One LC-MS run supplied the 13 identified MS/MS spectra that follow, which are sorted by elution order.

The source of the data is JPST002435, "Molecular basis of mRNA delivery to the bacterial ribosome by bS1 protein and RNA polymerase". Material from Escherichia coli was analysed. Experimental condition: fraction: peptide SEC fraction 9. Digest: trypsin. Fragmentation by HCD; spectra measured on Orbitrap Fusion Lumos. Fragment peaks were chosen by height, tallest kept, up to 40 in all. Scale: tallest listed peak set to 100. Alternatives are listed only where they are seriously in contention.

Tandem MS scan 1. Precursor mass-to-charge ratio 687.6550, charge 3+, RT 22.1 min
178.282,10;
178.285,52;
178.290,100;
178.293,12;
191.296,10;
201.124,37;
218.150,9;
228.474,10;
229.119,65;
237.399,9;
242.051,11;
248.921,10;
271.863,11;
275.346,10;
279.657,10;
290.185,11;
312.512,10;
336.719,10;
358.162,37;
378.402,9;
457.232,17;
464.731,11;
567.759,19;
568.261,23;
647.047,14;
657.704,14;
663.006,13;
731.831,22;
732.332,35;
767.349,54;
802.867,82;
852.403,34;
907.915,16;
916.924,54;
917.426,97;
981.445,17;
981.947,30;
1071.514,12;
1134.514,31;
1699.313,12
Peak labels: 218.150 = y(2) +AK; 1134.514 = y(10); 567.759 = y(10)++; 731.831 = y(13)++ +EQA; 767.349 = y(14)++ +A; 802.867 = y(15)++ +A; 852.403 = y(16)++ +V; 916.924 = y(17)++ +E; 981.445 = y(18)++ +E; 229.119 = b(2) +VE; 358.162 = b(3) +E; 457.232 = b(4) +V; 907.915 = y(17)-H2O++; 201.124 = a(2); 568.261 = y(10)++ M+1; 732.332 = y(13)++ M+1; 917.426 = y(17)++ M+1; 981.947 = y(18)++ M+1
Potential peptides:
1. VEEVAAEQAPNDEKEM(+15.99)GAK | 90%
Mass error: +3.1 ppm

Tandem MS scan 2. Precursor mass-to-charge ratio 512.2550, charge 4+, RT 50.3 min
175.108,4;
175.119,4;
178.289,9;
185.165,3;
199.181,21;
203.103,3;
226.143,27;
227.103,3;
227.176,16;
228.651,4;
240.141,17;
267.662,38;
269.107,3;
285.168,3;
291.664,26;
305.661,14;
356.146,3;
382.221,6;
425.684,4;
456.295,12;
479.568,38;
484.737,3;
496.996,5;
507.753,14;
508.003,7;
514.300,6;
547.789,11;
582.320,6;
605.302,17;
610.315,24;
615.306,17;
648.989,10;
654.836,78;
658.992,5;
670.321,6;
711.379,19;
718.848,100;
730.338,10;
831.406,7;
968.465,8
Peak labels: 175.119 = y(1) +R; 456.295 = y(4) +PAL; 228.651 = y(4)++; 831.406 = y(7) +DEM; 968.465 = y(8) +H; 484.737 = y(8)++; 670.321 = y(11)++ +EEL; 718.848 = y(12)++ +P; 479.568 = y(12)+++; 658.992 = y(17)+++; 285.168 = b(3) +AGR; 382.221 = b(4) +P; 240.141 = b(5)++ +P; 610.315 = b(6) +M; 305.661 = b(6)++; 730.338 = b(13)++; 582.320 = a(6); 507.753 = parent-H2O++++; 508.003 = parent-NH3++++; 227.103 = PE internal; 356.146 = PEE internal
Potential peptides:
1. AGRPPMPEELHDEMPALR | 99%
Mass error: +4.2 ppm

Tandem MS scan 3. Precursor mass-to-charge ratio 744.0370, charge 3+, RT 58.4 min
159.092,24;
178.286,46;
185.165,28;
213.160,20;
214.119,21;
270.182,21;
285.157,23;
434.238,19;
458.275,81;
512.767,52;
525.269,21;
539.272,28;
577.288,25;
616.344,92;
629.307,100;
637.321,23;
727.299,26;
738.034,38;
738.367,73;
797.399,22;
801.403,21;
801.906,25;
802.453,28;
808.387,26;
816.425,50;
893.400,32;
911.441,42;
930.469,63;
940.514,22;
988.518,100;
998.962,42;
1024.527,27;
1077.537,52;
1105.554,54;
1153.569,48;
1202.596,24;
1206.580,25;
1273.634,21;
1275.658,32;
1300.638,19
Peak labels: 458.275 = y(4); 616.344 = y(6) +GT; 816.425 = y(8) +AE; 930.469 = y(9) +N; 1077.537 = y(10) +F; 539.272 = y(10)++; 1206.580 = y(11) +E; 801.403 = y(15)++; 629.307 = b(5); 797.399 = b(7) +PA; 911.441 = b(8) +N; 1024.527 = b(9) +L; 512.767 = b(9)++; 1153.569 = b(10) +E; 577.288 = b(10)++; 1300.638 = b(11) +F; 738.034 = parent-H2O+++; 738.367 = parent-NH3+++; 525.269 = PANLE internal; 801.906 = y(15)++ M+1
Potential peptides:
1. HYSIQPANLEFNAEGTPVSR | 90%
Mass error: +3.5 ppm

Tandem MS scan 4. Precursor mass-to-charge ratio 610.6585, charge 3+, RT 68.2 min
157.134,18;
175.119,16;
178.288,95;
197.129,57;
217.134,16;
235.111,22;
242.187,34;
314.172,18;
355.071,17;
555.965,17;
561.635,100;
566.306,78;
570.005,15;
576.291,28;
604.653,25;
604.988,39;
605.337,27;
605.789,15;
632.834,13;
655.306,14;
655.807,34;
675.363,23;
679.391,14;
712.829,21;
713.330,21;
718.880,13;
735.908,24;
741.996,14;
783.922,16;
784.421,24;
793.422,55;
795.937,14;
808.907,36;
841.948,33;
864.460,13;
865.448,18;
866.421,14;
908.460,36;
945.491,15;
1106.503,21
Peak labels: 566.306 = y(5); 679.391 = y(6) +I; 945.491 = y(8) +EH; 735.908 = y(13)++; 793.422 = y(14)++ +D; 841.948 = y(15)++ +P; 561.635 = y(15)+++; 576.291 = b(10)++; 632.834 = b(11)++ +I; 784.421 = y(14)-H2O++; 217.134 = a(2); 604.653 = parent-H2O+++; 604.988 = parent-NH3+++
Potential peptides:
1. FPDGLELIEHIPQGHK | 90%
Mass error: +3.5 ppm

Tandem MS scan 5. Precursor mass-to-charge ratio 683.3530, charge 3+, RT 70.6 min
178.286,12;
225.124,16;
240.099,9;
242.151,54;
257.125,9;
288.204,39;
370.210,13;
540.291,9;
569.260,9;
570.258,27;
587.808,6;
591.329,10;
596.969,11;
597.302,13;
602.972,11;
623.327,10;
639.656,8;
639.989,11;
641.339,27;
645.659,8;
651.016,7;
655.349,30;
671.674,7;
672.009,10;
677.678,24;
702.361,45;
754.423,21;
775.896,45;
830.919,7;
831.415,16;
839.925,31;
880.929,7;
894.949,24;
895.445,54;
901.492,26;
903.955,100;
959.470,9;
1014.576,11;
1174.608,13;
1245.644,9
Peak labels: 288.204 = y(2) +LR; 540.291 = y(4) +HD; 641.339 = y(5) +T; 754.423 = y(6) +I; 901.492 = y(7) +F; 1014.576 = y(8) +L; 1174.608 = y(9) +C(+57.02); 587.808 = y(9)++; 1245.644 = y(10) +A; 623.327 = y(10)++; 775.896 = y(13)++ +FGT; 839.925 = y(14)++ +Q; 903.955 = y(15)++ +Q; 602.972 = y(15)+++; 645.659 = y(16)+++ +Q; 242.151 = b(2) +LQ; 370.210 = b(3) +Q; 702.361 = b(6) +QFG; 880.929 = b(15)++; 830.919 = y(14)-H2O++; 831.415 = y(14)-NH3++; 894.949 = y(15)-H2O++; 895.445 = y(15)-NH3++; 959.470 = y(16)-NH3++; 225.124 = b(2)-NH3; 677.678 = parent-NH3+++; 257.125 = QQ internal
Potential peptides:
1. LQQQFGTAC(+57.02)LFITHDLR | 99%
Mass error: +3.0 ppm

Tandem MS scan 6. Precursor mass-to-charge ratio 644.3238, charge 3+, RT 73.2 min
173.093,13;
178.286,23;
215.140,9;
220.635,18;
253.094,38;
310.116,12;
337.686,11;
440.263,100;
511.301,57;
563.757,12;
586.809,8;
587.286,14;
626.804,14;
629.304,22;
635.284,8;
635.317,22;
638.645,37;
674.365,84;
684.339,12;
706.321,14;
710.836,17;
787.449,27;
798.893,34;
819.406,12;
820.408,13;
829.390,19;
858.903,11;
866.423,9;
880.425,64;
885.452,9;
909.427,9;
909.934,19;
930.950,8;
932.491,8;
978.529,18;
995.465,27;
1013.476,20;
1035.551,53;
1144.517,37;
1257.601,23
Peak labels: 440.263 = y(4); 220.635 = y(4)++; 511.301 = y(5) +A; 674.365 = y(6) +Y; 337.686 = y(6)++; 787.449 = y(7) +L; 829.390 = b(8); 1013.476 = b(10) +PS; 1144.517 = b(11) +M; 1257.601 = b(12) +L; 995.465 = b(10)-H2O; 638.645 = parent-NH3+++
Potential peptides:
1. VALQGNMDPSMLYAPPAR | 90%
Mass error: +2.8 ppm
Likely co-fragmented peptide: QIQEINTGILIANGADMK (3+, m/z 643.68): 635.284 = y(6); 706.321 = y(7); 819.406 = y(8); 932.491 = y(9)

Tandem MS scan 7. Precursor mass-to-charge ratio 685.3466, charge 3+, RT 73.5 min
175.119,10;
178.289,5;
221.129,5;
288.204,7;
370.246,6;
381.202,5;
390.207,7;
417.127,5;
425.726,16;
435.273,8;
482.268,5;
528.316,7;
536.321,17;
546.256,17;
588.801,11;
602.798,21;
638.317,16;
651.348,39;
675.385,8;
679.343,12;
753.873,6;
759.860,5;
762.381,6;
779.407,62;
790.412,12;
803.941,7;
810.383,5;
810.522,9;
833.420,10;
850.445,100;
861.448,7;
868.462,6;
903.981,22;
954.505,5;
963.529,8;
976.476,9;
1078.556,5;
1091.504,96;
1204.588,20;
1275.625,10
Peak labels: 175.119 = y(1) +R; 288.204 = y(2) +L; 435.273 = y(3) +F; 536.321 = y(4) +T; 651.348 = y(5) +D; 779.407 = y(6) +Q; 390.207 = y(6)++; 850.445 = y(7) +A; 425.726 = y(7)++; 963.529 = y(8) +I; 482.268 = y(8)++; 1078.556 = y(9) +D; 370.246 = b(3) +KLQ; 528.316 = b(5) +SA; 675.385 = b(6) +F; 790.412 = b(7) +D; 861.448 = b(8) +A; 976.476 = b(9) +D; 1091.504 = b(10) +D; 546.256 = b(10)++; 1204.588 = b(11) +I; 602.798 = b(11)++; 1275.625 = b(12) +A; 638.317 = b(12)++; 759.860 = b(14)++ +QD; 810.383 = b(15)++ +T; 762.381 = y(6)-NH3; 381.202 = y(6)-H2O++; 833.420 = y(7)-NH3; 679.343 = parent-H2O+++; 417.127 = DADD internal
Potential peptides:
1. KLQSAFDADDIAQDTFLR | 99%
Mass error: +3.1 ppm

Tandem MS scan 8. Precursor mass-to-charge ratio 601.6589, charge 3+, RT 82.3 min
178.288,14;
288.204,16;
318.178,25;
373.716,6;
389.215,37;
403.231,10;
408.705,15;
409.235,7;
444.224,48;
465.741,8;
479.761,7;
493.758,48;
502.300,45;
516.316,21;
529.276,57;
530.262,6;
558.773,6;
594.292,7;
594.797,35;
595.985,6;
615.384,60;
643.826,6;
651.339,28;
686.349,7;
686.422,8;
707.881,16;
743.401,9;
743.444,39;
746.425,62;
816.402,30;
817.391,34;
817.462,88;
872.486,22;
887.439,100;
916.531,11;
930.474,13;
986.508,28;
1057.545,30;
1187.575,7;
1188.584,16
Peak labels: 318.178 = y(3) +GNK; 389.215 = y(4) +A; 502.300 = y(5) +L; 615.384 = y(6) +L; 746.425 = y(7) +M; 373.716 = y(7)++; 817.462 = y(8) +A; 409.235 = y(8)++; 916.531 = y(9) +V; 816.402 = b(7); 408.705 = b(7)++; 887.439 = b(8) +A; 444.224 = b(8)++; 986.508 = b(9) +V; 493.758 = b(9)++; 1057.545 = b(10) +A; 529.276 = b(10)++; 1188.584 = b(11) +M; 594.797 = b(11)++; 651.339 = b(12)++ +L; 707.881 = b(13)++ +L; 743.401 = b(14)++ +A; 595.985 = parent-NH3+++
Potential peptides:
1. NYRPVADAVAMLLAGNK | 99%
Mass error: +2.2 ppm
Likely co-fragmented peptide: ERAEISMLEGAVLDIR (3+, m/z 601.32): 288.204 = y(2); 403.231 = y(3); 516.316 = y(4); 686.349 = b(6); 686.422 = y(6); 743.444 = y(7); 817.391 = b(7); 872.486 = y(8); 930.474 = b(8); 1187.575 = b(11)

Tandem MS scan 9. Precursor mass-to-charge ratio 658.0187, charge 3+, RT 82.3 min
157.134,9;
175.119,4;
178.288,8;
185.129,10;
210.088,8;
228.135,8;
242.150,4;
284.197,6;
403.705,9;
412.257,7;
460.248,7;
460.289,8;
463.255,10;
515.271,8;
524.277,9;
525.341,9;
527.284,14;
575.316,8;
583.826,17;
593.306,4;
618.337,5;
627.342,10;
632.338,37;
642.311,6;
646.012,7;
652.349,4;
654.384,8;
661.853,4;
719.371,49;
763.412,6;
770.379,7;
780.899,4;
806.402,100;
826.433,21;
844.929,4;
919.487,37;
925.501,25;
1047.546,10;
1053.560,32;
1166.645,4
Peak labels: 175.119 = y(1) +R; 460.289 = y(4) +TLA; 575.316 = y(5) +D; 632.338 = y(6) +G; 719.371 = y(7) +S; 806.402 = y(8) +S; 403.705 = y(8)++; 919.487 = y(9) +I; 460.248 = y(9)++; 1047.546 = y(10) +Q; 524.277 = y(10)++; 780.899 = y(15)++; 844.929 = y(16)++ +Q; 185.129 = b(2) +AI; 284.197 = b(3) +V; 412.257 = b(4) +Q; 525.341 = b(5) +L; 654.384 = b(6) +E; 826.433 = b(8) +DG; 925.501 = b(9) +V; 1053.560 = b(10) +Q; 1166.645 = b(11) +I; 515.271 = y(10)-H2O++; 157.134 = a(2); 652.349 = parent-NH3+++; 228.135 = VQ internal; 242.150 = QL internal
Potential peptides:
1. AIVQLEDGVQISSGDTLAR | 99%
Mass error: +3.5 ppm

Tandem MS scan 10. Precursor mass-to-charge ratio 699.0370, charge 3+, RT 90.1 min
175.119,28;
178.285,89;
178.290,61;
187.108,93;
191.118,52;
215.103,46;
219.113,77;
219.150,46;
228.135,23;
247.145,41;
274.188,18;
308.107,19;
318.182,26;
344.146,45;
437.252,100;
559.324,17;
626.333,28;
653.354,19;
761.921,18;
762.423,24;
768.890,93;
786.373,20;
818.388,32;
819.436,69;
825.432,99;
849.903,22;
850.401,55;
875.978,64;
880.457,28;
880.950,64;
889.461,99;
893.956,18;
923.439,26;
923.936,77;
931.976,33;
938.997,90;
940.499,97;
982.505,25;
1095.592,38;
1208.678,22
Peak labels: 175.119 = y(1) +R; 982.505 = y(9); 1095.592 = y(10) +I; 1208.678 = y(11) +I; 761.921 = y(14)++ +TNV; 819.436 = y(15)++ +D; 875.978 = y(16)++ +I; 940.499 = y(17)++ +E; 215.103 = b(2) +DV; 344.146 = b(3) +E; 187.108 = a(2); 762.423 = y(14)++ M+1
Potential peptides:
1. DVEIDTNVIIEGNVTLGHR as its M+1 isotope | 90%

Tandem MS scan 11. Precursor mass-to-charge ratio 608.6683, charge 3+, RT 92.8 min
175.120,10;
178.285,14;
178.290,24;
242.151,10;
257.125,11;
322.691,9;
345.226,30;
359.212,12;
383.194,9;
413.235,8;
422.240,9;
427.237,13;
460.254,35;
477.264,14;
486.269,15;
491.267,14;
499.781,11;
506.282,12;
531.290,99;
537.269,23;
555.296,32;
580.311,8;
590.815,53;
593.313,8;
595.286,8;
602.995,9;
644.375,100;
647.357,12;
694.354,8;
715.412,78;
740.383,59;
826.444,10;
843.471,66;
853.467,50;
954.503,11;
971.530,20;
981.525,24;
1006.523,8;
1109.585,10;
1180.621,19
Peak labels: 175.120 = y(1) +R; 345.226 = y(3) +GL; 460.254 = y(4) +D; 531.290 = y(5) +A; 644.375 = y(6) +L; 322.691 = y(6)++; 715.412 = y(7) +A; 843.471 = y(8) +Q; 422.240 = y(8)++; 971.530 = y(9) +Q; 486.269 = y(9)++; 359.212 = b(3) +KMV; 506.282 = b(4) +F; 593.313 = b(5) +S; 740.383 = b(6) +F; 853.467 = b(7) +I; 427.237 = b(7)++; 981.525 = b(8) +Q; 491.267 = b(8)++; 1109.585 = b(9) +Q; 555.296 = b(9)++; 1180.621 = b(10) +A; 590.815 = b(10)++; 647.357 = b(11)++ +L; 826.444 = y(8)-NH3; 413.235 = y(8)-H2O++; 954.503 = y(9)-NH3; 477.264 = y(9)-H2O++; 602.995 = parent-NH3+++; 242.151 = IQ internal; 257.125 = QQ internal
Potential peptides:
1. KMVFSFIQQALADGLR | 99%
Mass error: +3.7 ppm

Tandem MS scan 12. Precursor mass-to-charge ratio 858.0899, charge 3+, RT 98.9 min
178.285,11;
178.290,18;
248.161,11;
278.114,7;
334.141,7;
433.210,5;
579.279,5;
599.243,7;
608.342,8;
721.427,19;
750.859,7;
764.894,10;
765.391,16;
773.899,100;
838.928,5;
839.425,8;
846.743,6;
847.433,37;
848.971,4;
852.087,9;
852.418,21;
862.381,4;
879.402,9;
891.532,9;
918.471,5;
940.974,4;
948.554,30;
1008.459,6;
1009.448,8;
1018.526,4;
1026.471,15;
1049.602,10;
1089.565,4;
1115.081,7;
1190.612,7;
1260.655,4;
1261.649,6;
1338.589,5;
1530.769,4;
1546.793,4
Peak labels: 248.161 = y(2) +TK; 608.342 = y(5) +NFV; 721.427 = y(6) +L; 891.532 = y(8) +GI; 948.554 = y(9) +G; 1049.602 = y(10) +T; 1546.793 = y(15); 773.899 = y(15)++; 847.433 = y(16)++ +F; 579.279 = b(5); 879.402 = b(7) +NW; 1026.471 = b(8) +F; 1260.655 = y(12)-NH3; 764.894 = y(15)-H2O++; 765.391 = y(15)-NH3++; 334.141 = b(3)-H2O; 433.210 = b(4)-H2O; 862.381 = b(7)-NH3; 1008.459 = b(8)-H2O; 1009.448 = b(8)-NH3; 852.087 = parent-H2O+++; 852.418 = parent-NH3+++; 599.243 = PGDNNT internal; 1261.649 = y(12)-NH3 M+1
Potential peptides:
1. YSTVQNWFPGDNNTGGILNFVTK | 90%
Mass error: +3.3 ppm

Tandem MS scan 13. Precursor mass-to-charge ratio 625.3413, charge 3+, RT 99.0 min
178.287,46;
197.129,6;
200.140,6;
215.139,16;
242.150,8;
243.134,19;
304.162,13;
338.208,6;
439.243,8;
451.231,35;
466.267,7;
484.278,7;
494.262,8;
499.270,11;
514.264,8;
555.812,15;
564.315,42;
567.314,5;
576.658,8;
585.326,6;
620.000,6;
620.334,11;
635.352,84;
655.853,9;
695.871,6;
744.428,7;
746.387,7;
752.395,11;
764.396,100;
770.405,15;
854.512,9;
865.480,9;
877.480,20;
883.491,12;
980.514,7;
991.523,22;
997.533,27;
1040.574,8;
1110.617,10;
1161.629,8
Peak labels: 304.162 = y(2) +RE; 451.231 = y(3) +F; 564.315 = y(4) +L; 635.352 = y(5) +A; 764.396 = y(6) +E; 877.480 = y(7) +I; 439.243 = y(7)++; 991.523 = y(8) +N; 1161.629 = y(10) +GL; 695.871 = y(12)++ +TQ; 243.134 = b(2) +EI; 484.278 = b(4) +LQ; 585.326 = b(5) +T; 770.405 = b(7) +QG; 883.491 = b(8) +L; 997.533 = b(9) +N; 1110.617 = b(10) +I; 746.387 = y(6)-H2O; 338.208 = b(3)-H2O; 466.267 = b(4)-H2O; 567.314 = b(5)-H2O; 752.395 = b(7)-H2O; 865.480 = b(8)-H2O; 980.514 = b(9)-NH3; 215.139 = a(2); 242.150 = LQ internal
Potential peptides:
1. EILQTQGLNIEALFRE | 99%
Mass error: +4.0 ppm